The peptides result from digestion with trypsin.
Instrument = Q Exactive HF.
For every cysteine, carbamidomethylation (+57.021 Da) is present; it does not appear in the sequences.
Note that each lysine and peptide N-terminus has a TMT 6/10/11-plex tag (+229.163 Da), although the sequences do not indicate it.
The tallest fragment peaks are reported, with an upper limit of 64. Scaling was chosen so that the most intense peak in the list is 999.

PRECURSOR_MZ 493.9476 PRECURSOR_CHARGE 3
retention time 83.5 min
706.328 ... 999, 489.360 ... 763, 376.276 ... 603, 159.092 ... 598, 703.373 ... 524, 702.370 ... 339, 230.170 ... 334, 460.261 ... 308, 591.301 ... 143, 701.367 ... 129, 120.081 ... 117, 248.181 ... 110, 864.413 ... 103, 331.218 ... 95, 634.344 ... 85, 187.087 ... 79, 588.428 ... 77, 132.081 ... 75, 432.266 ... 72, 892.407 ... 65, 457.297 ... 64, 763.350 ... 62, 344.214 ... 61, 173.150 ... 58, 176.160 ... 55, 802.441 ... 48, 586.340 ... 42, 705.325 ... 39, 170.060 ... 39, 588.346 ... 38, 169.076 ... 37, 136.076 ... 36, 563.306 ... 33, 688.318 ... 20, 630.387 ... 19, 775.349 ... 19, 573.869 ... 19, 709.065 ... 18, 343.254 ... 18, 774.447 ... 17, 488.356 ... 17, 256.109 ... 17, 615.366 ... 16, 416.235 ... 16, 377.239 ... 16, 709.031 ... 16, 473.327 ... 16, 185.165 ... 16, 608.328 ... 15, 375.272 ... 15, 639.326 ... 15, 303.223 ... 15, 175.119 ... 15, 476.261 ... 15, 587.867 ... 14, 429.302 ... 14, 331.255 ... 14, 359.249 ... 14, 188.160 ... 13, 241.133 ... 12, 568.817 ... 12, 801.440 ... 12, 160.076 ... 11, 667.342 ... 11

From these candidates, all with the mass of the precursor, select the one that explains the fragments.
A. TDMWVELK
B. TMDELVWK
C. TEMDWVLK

The peptide is TEMDWVLK (C).

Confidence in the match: 0.99
What each peak is: 159.09 is W immonium, 230.17 is whole tag, 303.22 is a1, 331.22 is b1, 359.25 is y1-NH3, 376.28 is y1, 432.27 is a2, 460.26 is b2, 489.36 is y2, 563.31 is a3, 588.43 is y3, 591.30 is b3, 688.32 is b4-H2O, 706.33 is b4, 864.41 is a5, 892.41 is b5